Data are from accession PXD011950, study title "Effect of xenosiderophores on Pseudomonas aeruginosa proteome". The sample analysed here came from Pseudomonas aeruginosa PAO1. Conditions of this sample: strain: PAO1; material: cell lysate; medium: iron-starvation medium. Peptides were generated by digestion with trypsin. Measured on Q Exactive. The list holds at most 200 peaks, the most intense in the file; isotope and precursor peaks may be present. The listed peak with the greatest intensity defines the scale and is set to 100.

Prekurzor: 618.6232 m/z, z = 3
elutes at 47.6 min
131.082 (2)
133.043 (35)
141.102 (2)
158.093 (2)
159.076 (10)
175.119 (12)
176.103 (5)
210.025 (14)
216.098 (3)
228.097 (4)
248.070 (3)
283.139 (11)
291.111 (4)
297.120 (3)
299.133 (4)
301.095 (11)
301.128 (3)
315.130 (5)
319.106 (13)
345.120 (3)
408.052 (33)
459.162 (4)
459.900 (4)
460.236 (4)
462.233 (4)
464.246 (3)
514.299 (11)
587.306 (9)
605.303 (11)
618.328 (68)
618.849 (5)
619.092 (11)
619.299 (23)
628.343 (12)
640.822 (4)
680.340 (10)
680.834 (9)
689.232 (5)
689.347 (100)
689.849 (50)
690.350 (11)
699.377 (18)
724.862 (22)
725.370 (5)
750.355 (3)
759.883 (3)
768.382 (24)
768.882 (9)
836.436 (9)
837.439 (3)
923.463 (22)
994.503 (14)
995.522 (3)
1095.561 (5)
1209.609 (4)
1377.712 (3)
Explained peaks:
175.119: y_1 +R
514.299: y_4 +PIE
628.343: y_5 +N
699.377: y_6 +A
836.436: y_7 +H
923.463: y_8 +S
462.233: y_8(2+)
994.503: y_9 +A
1095.561: y_10 +T
1209.609: y_11 +N
605.303: y_11(2+)
640.822: y_12(2+) +A
689.347: y_13(2+) +P
724.862: y_14(2+) +A
768.382: y_15(2+) +S
159.076: b_2 +TG
319.106: b_3 +C[Carbamidomethyl]
158.093: y_1-NH3
680.340: y_13-H2O(2+)
301.095: b_3-H2O
459.162: b_5-H2O
131.082: a_2
291.111: a_3
216.098: int NT
248.070: int C[Carbamidomethyl]S
283.139: int PAN
133.043: imm C(cam)
689.849: y_13(2+) isotope
690.350: y_13(2+) 2nd isotope
725.370: y_14(2+) isotope
768.882: y_15(2+) isotope
837.439: y_7 isotope
Call: TGC[Carbamidomethyl]SAPANTASHANPIER
Reliability: very strong
Lower-ranked matches: nothing close
Elemental formula: C74H120N26O28S
Calculated mass: 1852.8486 Da
Precursor mass error: -0.5 ppm
Share of listed intensity explained: 67%
Bond coverage: 14 of 17
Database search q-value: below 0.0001
Organism: Pseudomonas aeruginosa
Observed mass: 1852.848 Da
Stretches of unproven order: T1-G2, P15-E17